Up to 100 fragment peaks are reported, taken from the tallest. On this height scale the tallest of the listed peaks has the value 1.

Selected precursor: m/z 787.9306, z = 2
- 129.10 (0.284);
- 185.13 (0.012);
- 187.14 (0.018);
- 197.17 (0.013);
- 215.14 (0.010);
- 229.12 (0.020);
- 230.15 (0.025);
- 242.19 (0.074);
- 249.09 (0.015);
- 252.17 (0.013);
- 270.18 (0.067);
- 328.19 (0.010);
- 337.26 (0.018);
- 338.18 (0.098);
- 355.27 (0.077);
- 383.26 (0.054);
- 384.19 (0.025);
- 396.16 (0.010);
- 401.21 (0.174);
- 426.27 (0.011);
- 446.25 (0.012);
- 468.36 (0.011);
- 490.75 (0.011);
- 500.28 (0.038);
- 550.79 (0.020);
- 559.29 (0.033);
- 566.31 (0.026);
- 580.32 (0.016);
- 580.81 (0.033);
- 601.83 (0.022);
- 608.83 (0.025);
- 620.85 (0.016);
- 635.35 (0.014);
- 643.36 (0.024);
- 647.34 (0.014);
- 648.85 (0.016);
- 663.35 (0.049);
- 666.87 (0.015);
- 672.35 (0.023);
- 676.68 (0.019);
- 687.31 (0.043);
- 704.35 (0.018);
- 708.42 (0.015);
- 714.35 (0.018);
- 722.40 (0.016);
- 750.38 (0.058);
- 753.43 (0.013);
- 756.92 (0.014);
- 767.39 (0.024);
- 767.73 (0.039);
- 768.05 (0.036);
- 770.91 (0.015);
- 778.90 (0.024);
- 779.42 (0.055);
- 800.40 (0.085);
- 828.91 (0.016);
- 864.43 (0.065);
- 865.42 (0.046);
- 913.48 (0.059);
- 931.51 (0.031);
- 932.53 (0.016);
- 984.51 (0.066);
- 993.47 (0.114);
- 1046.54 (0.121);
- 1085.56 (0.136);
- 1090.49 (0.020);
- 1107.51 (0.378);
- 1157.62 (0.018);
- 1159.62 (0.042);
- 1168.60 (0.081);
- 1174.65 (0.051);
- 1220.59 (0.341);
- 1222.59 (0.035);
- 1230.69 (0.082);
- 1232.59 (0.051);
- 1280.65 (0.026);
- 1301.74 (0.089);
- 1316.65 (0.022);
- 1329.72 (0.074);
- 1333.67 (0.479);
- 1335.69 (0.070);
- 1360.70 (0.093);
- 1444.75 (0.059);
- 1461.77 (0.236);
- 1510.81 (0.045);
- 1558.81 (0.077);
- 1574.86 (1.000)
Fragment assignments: 401.21 is y3 +PRE, 500.28 is y4 +V, 663.35 is y5 +Y, 750.38 is y6 +S, 864.43 is y7 +N, 993.47 is y8 +E, 1107.51 is y9 +N, 1220.59 is y10 +L, 1333.67 is y11 +L, 1461.77 is y12 +K, 242.19 is b2 +IK, 355.27 is b3 +L, 468.36 is b4 +L, 1174.65 is b10, 384.19 is y3-NH3, 1090.49 is y9-NH3, 1316.65 is y11-NH3, 1444.75 is y12-NH3, 337.26 is b3-H2O, 1157.62 is b10-NH3, 779.42 is p-NH3++, 1574.86 is p
Match: IKLLNENSYVPRE - near certain
PTMs: none | Theoretical neutral mass: 1573.8464 Da | Precursor mass error: +0.2 ppm | Matched intensity: 56% | Bonds covered: 10 of 12 | Source protein: Transferrin receptor protein 1 (TFRC, P02786) | Residues whose order the peaks leave open: P11-E13

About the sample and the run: The sample comes from Homo sapiens. Sample details: strain: C1R.B*07:02; material: B-lymphoblastoid cells; genotype: transfected with HLA-B*07:02; treatment: uninfected; extract: HLA class I peptides immunopurified with W6/32 antibody; fraction: pool 7. Digestion: none; peptides measured without protease treatment. Instrument = Q Exactive.